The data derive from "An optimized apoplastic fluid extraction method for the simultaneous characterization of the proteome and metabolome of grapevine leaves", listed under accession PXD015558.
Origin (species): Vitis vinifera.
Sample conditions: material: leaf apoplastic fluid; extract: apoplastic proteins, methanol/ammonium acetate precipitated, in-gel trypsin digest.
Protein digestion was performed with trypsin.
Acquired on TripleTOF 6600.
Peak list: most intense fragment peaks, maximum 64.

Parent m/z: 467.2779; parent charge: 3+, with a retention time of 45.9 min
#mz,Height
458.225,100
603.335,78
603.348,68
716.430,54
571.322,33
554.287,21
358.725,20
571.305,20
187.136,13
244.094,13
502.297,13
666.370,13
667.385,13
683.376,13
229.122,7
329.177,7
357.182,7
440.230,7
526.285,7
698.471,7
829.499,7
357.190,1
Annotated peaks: y5 502.297, y6 +T 603.348, y7 +I 716.430, y7^2 358.725, y8 +I 829.499, b3 +TLN 329.177, b4 +E 458.225, b5 +L 571.305, b5-NH3 554.287, b6-H2O 666.370, b6-NH3 667.385, int(NE) 244.094, int(LNE) 357.182
Candidate peptides:
* TLNELIITNAGLK | 99%
PTMs: none
Residues the ladder does not order: T1-N3, N9-K13